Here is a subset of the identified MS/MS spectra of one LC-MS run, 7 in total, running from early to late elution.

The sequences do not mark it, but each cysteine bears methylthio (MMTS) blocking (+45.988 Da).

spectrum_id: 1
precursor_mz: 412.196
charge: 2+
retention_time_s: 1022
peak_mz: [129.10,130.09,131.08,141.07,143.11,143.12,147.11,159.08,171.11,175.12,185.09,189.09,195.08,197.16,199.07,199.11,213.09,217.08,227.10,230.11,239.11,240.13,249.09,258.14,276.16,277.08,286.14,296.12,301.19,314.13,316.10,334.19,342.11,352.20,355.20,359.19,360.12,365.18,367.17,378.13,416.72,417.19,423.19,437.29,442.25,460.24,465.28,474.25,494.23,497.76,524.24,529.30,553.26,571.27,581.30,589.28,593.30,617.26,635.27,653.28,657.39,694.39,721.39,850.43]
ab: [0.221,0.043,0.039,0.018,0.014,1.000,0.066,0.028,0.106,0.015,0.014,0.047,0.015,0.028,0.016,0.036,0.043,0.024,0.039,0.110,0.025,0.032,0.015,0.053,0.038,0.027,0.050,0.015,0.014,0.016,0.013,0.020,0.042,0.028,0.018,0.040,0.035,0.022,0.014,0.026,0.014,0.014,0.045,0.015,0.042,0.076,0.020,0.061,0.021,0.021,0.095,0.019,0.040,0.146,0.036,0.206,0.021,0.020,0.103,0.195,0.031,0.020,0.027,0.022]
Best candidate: GIETM(+15.99)EK
Assignment confidence: 90%
Ions assigned: 147.11 is y1, 276.16 is y2, 423.19 is y3, 524.24 is y4, 653.28 is y5, 171.11 is b2, 129.10 is y1-H2O, 130.09 is y1-NH3, 258.14 is y2-H2O, 359.19 is y3-CH4SO, 460.24 is y4-CH4SO, 589.28 is y5-CH4SO, 635.27 is y5-H2O, 143.12 is a2, 249.09 is internal-TM(+15.99), 277.08 is internal-M(+15.99)E, 360.12 is internal-ETM(+15.99)-H2O, 378.13 is internal-ETM(+15.99)

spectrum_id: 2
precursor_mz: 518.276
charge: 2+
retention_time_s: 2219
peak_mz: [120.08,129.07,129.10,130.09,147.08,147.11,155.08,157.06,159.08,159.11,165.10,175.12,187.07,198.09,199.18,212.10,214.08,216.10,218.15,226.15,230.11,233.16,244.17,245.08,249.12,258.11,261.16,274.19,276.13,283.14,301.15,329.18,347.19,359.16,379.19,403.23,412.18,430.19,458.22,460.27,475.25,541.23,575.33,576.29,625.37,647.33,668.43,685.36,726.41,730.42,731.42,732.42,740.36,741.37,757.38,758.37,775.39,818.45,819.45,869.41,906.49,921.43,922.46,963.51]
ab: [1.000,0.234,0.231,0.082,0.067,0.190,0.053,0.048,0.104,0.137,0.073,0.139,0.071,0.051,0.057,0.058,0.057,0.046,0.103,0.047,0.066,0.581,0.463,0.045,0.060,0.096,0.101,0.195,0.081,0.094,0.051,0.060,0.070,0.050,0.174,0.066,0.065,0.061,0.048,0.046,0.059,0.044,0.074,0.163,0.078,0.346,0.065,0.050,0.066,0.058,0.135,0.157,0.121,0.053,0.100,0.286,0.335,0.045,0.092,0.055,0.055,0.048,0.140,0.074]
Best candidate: LFQATQEAK
Assignment confidence: 99%
Ions assigned: 147.11 is y1, 218.15 is y2, 347.19 is y3, 475.25 is y4, 576.29 is y5, 647.33 is y6, 775.39 is y7, 922.46 is y8, 261.16 is b2, 129.10 is y1-H2O, 130.09 is y1-NH3, 329.18 is y3-H2O, 458.22 is y4-NH3, 757.38 is y7-H2O, 758.37 is y7-NH3, 379.19 is y7-H2O^2, 233.16 is a2, 212.10 is internal-TQ-H2O, 230.11 is internal-TQ, 258.11 is internal-QE, 276.13 is internal-FQ, 283.14 is internal-QAT-H2O, 301.15 is internal-QAT, 359.16 is internal-TQE, 430.19 is internal-ATQE, 120.08 is F immonium

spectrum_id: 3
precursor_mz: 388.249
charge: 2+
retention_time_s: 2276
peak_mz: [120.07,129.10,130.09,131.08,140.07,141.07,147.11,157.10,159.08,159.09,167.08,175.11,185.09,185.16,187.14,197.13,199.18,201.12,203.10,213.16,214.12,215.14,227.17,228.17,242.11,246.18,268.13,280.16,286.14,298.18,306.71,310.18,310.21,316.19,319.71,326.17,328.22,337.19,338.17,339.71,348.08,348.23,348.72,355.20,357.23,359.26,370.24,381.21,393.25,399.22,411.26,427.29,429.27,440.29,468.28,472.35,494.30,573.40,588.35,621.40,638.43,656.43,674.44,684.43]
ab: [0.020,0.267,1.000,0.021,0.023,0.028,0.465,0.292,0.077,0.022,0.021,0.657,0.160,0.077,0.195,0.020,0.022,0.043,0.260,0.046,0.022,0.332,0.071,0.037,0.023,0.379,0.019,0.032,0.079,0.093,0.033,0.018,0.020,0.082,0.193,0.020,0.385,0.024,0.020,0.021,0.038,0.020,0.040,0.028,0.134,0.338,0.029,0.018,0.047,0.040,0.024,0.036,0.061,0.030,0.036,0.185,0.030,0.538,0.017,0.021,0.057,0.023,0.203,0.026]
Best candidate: TTTILVK
Assignment confidence: 98%
Ions assigned: 147.11 is y1, 246.18 is y2, 359.26 is y3, 472.35 is y4, 573.40 is y5, 674.44 is y6, 203.10 is b2, 129.10 is y1-H2O, 130.09 is y1-NH3, 228.17 is y2-H2O, 656.43 is y6-H2O, 185.09 is b2-H2O, 286.14 is b3-H2O, 399.22 is b4-H2O, 175.11 is a2, 185.16 is internal-LV-CO, 187.14 is internal-TI-CO, 197.13 is internal-TI-H2O, 199.18 is internal-IL-CO, 213.16 is internal-LV, 215.14 is internal-TI, 227.17 is internal-IL, 298.18 is internal-TTI-H2O, 310.21 is internal-TIL-H2O, 316.19 is internal-TTI, 328.22 is internal-TIL, 427.29 is internal-TILV, 429.27 is internal-TTIL

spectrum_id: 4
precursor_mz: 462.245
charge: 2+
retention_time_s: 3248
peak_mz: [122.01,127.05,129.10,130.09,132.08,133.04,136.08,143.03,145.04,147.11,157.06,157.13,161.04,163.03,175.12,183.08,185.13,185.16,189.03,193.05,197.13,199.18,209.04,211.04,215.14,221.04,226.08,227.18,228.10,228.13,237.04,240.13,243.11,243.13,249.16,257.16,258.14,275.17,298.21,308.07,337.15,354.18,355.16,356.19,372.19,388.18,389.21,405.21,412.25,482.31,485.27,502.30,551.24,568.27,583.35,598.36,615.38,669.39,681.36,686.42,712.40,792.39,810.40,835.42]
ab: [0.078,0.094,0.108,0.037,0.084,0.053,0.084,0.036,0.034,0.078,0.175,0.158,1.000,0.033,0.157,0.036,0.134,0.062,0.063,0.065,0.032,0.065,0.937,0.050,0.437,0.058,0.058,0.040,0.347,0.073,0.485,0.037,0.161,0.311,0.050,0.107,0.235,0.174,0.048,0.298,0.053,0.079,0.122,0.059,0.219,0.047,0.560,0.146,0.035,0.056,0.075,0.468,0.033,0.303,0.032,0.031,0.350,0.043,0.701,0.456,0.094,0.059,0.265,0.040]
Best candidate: LELYTER
Assignment confidence: 90%
Ions assigned: 175.12 is y1, 405.21 is y3, 568.27 is y4, 681.36 is y5, 810.40 is y6, 243.13 is b2, 388.18 is y3-NH3, 551.24 is y4-NH3, 792.39 is y6-H2O, 215.14 is a2, 136.08 is Y immonium
Another precursor seems to contribute: SCALINQK [z=2] - 147.11 is y1, 237.04 is b2, 275.17 is y2, 308.07 is b3, 389.21 is y3, 502.30 is y4, 615.38 is y5, 686.42 is y6, 835.42 is y7

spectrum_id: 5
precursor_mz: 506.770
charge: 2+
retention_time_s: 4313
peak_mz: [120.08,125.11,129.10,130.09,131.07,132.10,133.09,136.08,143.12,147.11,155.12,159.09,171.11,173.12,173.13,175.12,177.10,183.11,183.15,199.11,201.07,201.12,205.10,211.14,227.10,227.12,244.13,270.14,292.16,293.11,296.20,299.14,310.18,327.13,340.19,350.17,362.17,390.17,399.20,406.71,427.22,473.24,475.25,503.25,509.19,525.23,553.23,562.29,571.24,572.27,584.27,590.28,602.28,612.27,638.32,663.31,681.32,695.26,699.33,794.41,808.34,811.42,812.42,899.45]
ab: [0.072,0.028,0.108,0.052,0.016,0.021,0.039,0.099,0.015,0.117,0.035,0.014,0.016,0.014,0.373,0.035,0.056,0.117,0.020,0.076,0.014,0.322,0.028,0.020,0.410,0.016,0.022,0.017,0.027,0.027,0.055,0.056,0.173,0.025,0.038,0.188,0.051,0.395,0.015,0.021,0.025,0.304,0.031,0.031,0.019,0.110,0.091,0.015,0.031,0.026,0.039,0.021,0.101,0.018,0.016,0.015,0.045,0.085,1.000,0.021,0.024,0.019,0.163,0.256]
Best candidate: LSLPEYYK
Assignment confidence: 99%
Ions assigned: 147.11 is y1, 310.18 is y2, 473.24 is y3, 602.28 is y4, 699.33 is y5, 350.17 is y5^2, 812.42 is y6, 406.71 is y6^2, 899.45 is y7, 201.12 is b2, 129.10 is y1-H2O, 130.09 is y1-NH3, 292.16 is y2-H2O, 584.27 is y4-H2O, 681.32 is y5-H2O, 794.41 is y6-H2O, 183.11 is b2-H2O, 296.20 is b3-H2O, 173.13 is a2, 183.15 is internal-LP-CO, 199.11 is internal-PE-CO, 211.14 is internal-LP, 227.10 is internal-PE, 293.11 is internal-EY, 299.14 is internal-YY-CO, 327.13 is internal-YY, 340.19 is internal-LPE, 390.17 is internal-PEY, 427.22 is internal-SLPE, 503.25 is internal-LPEY, 553.23 is internal-PEYY, 136.08 is Y immonium

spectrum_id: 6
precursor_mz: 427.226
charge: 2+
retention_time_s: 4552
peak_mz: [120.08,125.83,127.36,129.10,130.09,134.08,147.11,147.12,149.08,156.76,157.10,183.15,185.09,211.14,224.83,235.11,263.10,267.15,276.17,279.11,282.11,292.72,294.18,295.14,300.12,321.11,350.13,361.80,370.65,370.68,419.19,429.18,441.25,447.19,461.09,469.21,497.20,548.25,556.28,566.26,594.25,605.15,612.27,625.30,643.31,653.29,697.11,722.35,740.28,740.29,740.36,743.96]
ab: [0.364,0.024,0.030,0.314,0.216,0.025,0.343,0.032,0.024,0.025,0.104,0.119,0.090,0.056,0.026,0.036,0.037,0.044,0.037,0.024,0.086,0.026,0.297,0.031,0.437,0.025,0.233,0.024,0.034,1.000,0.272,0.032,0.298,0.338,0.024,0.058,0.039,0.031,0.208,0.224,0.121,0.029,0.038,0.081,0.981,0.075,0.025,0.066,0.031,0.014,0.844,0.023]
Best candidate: LPSDFFK
Assignment confidence: 99%
Ions assigned: 147.11 is y1, 294.18 is y2, 441.25 is y3, 556.28 is y4, 643.31 is y5, 740.36 is y6, 370.68 is y6^2, 211.14 is b2, 129.10 is y1-H2O, 130.09 is y1-NH3, 276.17 is y2-H2O, 625.30 is y5-H2O, 722.35 is y6-H2O, 183.15 is a2, 157.10 is internal-PS-CO, 185.09 is internal-PS, 235.11 is internal-DF-CO, 263.10 is internal-DF, 267.15 is internal-FF-CO, 282.11 is internal-PSD-H2O, 295.14 is internal-FF, 300.12 is internal-PSD, 350.13 is internal-SDF, 447.19 is internal-PSDF, 497.20 is internal-SDFF, 594.25 is internal-PSDFF, 120.08 is F immonium

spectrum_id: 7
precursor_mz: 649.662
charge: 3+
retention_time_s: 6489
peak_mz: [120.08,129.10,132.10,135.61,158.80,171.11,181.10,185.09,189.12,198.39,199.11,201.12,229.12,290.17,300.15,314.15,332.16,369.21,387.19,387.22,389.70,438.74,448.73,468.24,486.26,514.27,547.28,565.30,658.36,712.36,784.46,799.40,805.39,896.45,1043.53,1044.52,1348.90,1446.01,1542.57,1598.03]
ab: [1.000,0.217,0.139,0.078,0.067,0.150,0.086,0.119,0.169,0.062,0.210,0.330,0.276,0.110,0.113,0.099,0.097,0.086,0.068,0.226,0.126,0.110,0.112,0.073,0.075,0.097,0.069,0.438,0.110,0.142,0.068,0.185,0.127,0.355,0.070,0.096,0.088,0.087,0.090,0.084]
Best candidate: VM(+15.99)KPEGFVFPSFPSFSK
Assignment confidence: 90%
Ions assigned: 468.24 is y4, 565.30 is y5, 712.36 is y6, 799.40 is y7, 896.45 is y8, 448.73 is y8^2, 1043.53 is y9, 805.39 is b7, 129.10 is y1-H2O, 547.28 is y5-H2O, 185.09 is internal-PS, 314.15 is internal-FPS-H2O, 332.16 is internal-FPS, 120.08 is F immonium

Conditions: The sample was prepared from Marchantia polymorpha. Proteolytic enzyme: trypsin. The mass spectrometer used was Orbitrap Exploris 480, with HCD as the fragmentation method.